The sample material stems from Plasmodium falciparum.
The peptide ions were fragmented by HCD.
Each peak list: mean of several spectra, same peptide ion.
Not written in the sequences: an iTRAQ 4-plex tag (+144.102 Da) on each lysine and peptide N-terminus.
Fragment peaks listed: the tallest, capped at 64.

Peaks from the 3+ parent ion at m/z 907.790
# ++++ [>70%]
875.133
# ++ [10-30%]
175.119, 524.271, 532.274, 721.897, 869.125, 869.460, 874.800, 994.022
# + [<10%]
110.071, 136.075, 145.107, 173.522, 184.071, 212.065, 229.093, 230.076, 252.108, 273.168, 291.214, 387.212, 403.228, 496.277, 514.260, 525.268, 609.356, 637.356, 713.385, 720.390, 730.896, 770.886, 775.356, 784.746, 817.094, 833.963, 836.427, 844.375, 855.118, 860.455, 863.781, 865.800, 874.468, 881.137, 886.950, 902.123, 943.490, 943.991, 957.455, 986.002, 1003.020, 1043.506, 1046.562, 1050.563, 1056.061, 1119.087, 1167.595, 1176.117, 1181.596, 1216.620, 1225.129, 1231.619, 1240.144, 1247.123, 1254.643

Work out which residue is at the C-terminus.
R = arginine.

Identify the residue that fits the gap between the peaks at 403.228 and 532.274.
It works out to 129.046, which fits glutamate (E) (residue mass 129.043).

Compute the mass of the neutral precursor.
A neutral mass of 2720.348 Da follows from (m/z − 1.00728) × 3.

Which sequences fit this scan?
QNHITITNDKGRLS[+79.9663]QDEIDR
P(correct): 99%

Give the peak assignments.
175.119 (y1 +R); 403.228 (y3 +ID); 532.274 (y4 +E); 775.356 (y6 +QD); 770.886 (y11 2+); 273.168 (b1 +Q); 387.212 (b2 +N); 524.271 (b3 +H); 637.356 (b4 +I); 1181.596 (b9); 833.963 (b12 2+ +KGR); 1216.620 (b18 2+); 514.260 (y4-H2O); 844.375 (y7-H3PO4); 721.897 (y11-H3PO4 2+); 836.427 (y13-H3PO4 2+); 886.950 (y14-H3PO4 2+); 943.490 (y15-H3PO4 2+); 994.022 (y16-H3PO4 2+); 1050.563 (y17-H3PO4 2+); 1119.087 (y18-H3PO4 2+); 1176.117 (y19-H3PO4 2+); 720.390 (b5-H2O); 1046.562 (b16-H3PO4 2+); 496.277 (a3); 609.356 (a4); 875.133 (p-H3PO4 3+); 902.123 (p-NH3 3+); 230.076 (int(ND)); 252.108 (int(NH)); 110.071 (imm. H); 145.107 (whole tag); 525.268 (b3 13C); 943.991 (y15-H3PO4 2+ 13C)

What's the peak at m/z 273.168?
The ion b1 accounts for m/z 273.168: the first residue (Q), charge 1+.

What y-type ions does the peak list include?
y1, y3, y4, y6 and y11.

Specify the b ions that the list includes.
b1, b2, b3, b4, b9, b12 and b18.